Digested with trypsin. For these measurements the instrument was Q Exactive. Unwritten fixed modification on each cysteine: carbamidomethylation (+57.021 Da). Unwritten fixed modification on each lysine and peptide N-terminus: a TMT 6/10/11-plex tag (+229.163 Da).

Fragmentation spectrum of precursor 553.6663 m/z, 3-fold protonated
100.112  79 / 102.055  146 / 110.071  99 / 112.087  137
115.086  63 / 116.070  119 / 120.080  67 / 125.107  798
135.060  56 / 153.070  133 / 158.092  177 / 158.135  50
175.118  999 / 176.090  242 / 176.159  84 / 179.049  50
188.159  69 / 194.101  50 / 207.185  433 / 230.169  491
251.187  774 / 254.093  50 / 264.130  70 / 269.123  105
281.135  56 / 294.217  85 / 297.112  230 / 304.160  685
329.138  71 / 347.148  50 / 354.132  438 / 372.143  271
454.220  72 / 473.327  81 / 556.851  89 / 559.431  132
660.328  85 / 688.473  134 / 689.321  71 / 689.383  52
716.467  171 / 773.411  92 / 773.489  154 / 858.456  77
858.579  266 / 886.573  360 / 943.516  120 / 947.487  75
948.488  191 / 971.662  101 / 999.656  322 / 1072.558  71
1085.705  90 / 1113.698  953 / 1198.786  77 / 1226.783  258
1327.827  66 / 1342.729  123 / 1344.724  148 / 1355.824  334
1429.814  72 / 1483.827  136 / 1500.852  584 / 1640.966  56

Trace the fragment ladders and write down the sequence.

Precursor m/z 553.6663 at 3+ works out to 1657.977 Da neutral mass.

From the C-terminus, the y series, with water plus one proton (19.018) as its origin:
y1 175.118: +156.100 = R
y2 304.160: +129.042 = E
y? 660.328: +356.168 = an unresolved gap
y? 773.411: +113.083 = L/I
y? 943.516: +170.105 = a gap, perhaps A + V, or G + L/I
y? 1072.558: +129.042 = E
MH+ exceeds the last y ion by 586.43, corresponding to K(+229.16) with the terminal +229.16

b series (read from the N-terminus; start 1.007, a proton):
b2 716.467: +715.460 = a gap, perhaps E + K(+229.16), after taking off the terminal +229.16
b3 773.489: +57.022 = G
b4 886.573: +113.084 = L/I
b5 999.656: +113.083 = L/I
b6 1113.698: +114.042 = N
b7 1226.783: +113.085 = L/I
b8 1355.824: +129.041 = E
Between the last b ion and the whole peptide (MH+ - H2O): 285.15 = a gap, perhaps E + R, or V + W

The peptide in the match is KEGLLNLEER, at 1657.977 Da by calculation. The ladders do not distinguish L from I.

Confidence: confident, 99%
Marked peaks: 175.118 -> y1 | 304.160 -> y2 | 660.328 -> y5 | 773.411 -> y6 | 943.516 -> y8 | 1072.558 -> y9 | 294.217 -> b1++ | 716.467 -> b2 | 773.489 -> b3 | 886.573 -> b4 | 999.656 -> b5 | 1113.698 -> b6 | 1226.783 -> b7 | 1355.824 -> b8 | 158.092 -> y1-NH3 | 559.431 -> a1 | 688.473 -> a2 | 858.579 -> a4 | 971.662 -> a5 | 1085.705 -> a6 | 1198.786 -> a7 | 1327.827 -> a8 | 102.055 -> imm E | 112.087 -> imm R-NH3 | 230.169 -> tag ion